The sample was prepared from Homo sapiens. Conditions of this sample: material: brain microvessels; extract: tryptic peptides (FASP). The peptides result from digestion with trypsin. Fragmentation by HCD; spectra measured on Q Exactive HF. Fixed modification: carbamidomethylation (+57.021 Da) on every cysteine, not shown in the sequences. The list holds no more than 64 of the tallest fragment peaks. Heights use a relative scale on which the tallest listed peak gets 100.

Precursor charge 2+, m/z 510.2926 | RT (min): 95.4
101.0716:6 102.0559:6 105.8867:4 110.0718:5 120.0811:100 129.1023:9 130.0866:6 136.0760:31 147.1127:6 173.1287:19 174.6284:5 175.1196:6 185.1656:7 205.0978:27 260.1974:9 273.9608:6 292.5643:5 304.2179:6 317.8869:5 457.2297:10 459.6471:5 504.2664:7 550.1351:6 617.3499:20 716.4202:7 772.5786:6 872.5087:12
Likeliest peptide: FGVVLDEIK
Estimated probability: 99%
Modified residues: none
Calculated mass: 1018.5699 Da
Matched intensity: 64%
Bonds covered: 7 of 8
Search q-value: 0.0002
Protein's organism: Homo sapiens
Measured neutral mass: 1018.571 Da
Peak annotations:
120.0811 immonium F
205.0978 b2
617.3499 y5
872.5087 y8
457.2297 internal-VLDE
260.1974 y2
129.1023 y1-H2O
504.2664 y4
716.4202 y6
102.0559 immonium E
130.0866 y1-NH3
147.1127 y1